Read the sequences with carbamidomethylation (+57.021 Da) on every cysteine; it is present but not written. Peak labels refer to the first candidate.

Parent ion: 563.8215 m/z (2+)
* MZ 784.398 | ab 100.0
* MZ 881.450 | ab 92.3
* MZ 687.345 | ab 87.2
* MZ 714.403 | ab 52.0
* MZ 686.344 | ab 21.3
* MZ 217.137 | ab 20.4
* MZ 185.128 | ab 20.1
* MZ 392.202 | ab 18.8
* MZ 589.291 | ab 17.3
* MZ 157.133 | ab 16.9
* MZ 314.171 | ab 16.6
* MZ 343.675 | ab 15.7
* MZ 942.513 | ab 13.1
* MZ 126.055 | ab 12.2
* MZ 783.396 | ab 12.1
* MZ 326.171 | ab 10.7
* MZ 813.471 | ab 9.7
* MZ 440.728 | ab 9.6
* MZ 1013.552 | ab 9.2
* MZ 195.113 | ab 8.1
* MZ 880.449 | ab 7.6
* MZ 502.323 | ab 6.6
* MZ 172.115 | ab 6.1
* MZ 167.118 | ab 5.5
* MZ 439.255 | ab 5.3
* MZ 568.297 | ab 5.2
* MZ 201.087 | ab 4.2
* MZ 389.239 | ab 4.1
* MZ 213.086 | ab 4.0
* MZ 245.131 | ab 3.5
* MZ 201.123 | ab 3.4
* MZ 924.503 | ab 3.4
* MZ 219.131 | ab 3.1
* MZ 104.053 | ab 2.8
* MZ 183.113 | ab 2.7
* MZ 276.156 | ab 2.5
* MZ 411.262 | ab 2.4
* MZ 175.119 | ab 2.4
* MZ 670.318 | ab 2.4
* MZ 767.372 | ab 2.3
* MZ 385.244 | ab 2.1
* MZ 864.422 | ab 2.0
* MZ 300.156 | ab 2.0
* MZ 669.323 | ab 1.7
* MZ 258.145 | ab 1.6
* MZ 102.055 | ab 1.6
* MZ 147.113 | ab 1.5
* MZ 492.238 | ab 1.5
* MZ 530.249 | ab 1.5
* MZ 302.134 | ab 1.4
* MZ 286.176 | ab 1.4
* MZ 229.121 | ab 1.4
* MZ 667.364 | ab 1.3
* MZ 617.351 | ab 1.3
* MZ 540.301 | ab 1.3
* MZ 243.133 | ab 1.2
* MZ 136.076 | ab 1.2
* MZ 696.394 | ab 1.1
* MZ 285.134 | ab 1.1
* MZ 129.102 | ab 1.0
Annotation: 147.113: y1 +K; 276.156: y2 +E; 389.239: y3 +L; 502.323: y4 +L; 617.351: y5 +D; 714.403: y6 +P; 813.471: y7 +V; 942.513: y8 +E; 1013.552: y9 +A; 185.128: b2 +LA; 314.171: b3 +E; 129.102: y1-18; 258.145: y2-18; 696.394: y6-18; 924.503: y8-18; 167.118: b2-18; 157.133: a2; 286.176: a3; 300.156: int AEV; 326.171: int EVP; 439.255: int PDLL; 568.297: int PDLLE; 102.055: imm(E)
Peptide: LAEVPDLLEK, probability 0.99
Formula: C51H87N11O17
Calculated mass: 1125.6281 Da
Mass error: +0.3 ppm
Explained intensity: 29%
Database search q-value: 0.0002
Residues the ladder does not order: none

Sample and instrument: The protease here was trypsin. The mass spectrometer used for acquisition was Orbitrap Fusion Lumos.